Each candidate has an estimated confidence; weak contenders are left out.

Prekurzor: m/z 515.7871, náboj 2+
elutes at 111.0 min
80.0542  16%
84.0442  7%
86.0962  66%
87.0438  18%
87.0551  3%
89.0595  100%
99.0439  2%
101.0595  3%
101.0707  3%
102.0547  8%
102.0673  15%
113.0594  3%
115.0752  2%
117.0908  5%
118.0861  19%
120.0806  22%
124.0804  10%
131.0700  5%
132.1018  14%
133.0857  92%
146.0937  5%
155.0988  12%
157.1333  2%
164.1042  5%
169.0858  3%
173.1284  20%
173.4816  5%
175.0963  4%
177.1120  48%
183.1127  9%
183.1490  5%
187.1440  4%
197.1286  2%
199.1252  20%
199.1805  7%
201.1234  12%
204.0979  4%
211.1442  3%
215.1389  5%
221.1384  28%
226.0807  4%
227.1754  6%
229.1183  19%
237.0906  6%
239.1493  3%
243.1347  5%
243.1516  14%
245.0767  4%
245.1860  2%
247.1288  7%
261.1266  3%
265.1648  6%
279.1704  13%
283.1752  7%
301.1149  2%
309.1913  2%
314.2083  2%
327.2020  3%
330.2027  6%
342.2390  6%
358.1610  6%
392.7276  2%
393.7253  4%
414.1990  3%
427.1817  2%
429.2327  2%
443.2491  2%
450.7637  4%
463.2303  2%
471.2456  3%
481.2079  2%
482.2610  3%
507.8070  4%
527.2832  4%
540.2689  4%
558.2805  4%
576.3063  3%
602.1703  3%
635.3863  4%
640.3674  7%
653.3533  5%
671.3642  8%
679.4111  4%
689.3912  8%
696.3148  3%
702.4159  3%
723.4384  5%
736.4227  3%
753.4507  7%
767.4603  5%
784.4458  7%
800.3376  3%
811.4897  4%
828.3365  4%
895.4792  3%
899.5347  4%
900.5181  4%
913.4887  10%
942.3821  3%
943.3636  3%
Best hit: SLLDELLEV (99%)
PTMs: none; Calculated mass: 1029.5594 Da; Mass error: +0.2 ppm; Intensity explained: 24%; Bond coverage: 7 of 8; Precursor neutral mass: 1029.560 Da; Order not fixed by the main ion series: S1-L2
Peak labels:
imm E-18 84.0442
imm L/I 86.0962
imm E 102.0547
y1 118.0861
a2 173.1284
b2-18 183.1127
b2 201.1234
y2-18 229.1183
y2 247.1288
b3 314.2083
int. LDE 358.1610
b4 429.2327
int. LLDE 471.2456
b5-18 540.2689
b5 558.2805
b6-18 653.3533
b6 671.3642
b7 784.4458
b8-18 895.4792
b8 913.4887
Another precursor seems to contribute: IIADNIIFL/2 at m/z 516.31, with y1 132.1018, b2 227.1754, y2 279.1704, b5 527.2832, b6 640.3674, b7 753.4507, b8 900.5181

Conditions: The sample derives from Homo sapiens. Sample conditions: run type: fraction series; strain: SK-N-MC expressing HLA-A*02:01; material: cells; health: Ewing sarcoma; treatment: interferon gamma; dose: 100 IU/mL; time: 24 h; extract: HLA class I peptides (bb7.2 immunoprecipitation); fraction: 2. No digest: the peptides were measured without adding a protease. Fragment spectra were generated by HCD and measured on Orbitrap Fusion.